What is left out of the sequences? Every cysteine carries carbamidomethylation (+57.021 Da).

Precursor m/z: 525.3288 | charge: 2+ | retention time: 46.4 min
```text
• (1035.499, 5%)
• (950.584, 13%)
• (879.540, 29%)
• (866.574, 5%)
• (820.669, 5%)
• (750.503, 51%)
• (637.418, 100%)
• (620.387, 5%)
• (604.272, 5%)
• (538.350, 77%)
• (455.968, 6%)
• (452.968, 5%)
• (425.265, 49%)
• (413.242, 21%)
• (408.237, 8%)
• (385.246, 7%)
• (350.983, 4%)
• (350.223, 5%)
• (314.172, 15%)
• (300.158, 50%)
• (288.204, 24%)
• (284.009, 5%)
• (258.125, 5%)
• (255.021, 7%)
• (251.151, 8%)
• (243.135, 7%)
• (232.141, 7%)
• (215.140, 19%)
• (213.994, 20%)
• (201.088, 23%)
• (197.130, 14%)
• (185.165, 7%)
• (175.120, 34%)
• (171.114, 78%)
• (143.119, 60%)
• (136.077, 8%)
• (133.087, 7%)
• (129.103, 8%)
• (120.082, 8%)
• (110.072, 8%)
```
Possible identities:
  VAEIVIHIR (confidence 0.99)
PTMs: none
Precursor mass error: +3.6 ppm
Protein: Kinetochore protein Nuf2 (NUF2, Q9BZD4)
Protein positions: 11-19
Organism: Homo sapiens
Observed mass: 1048.643 Da
Order taken from the database: none
Peak identities: 110.072 (immonium H); 143.119 (a2); 171.114 (b2); 175.120 (y1); 201.088 (int(AE)); 215.140 (int(EI-CO)); 243.135 (int(EI)); 251.151 (int(IH)); 288.204 (y2); 300.158 (b3); 314.172 (int(AEI)); 350.223 (int(VIH)); 385.246 (a4); 408.237 (y3-NH3); 413.242 (b4); 425.265 (y3); 538.350 (y4); 620.387 (y5-NH3); 637.418 (y5); 750.503 (y6); 879.540 (y7); 950.584 (y8)

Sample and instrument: The sample was prepared from Homo sapiens. Peptides were fragmented with HCD.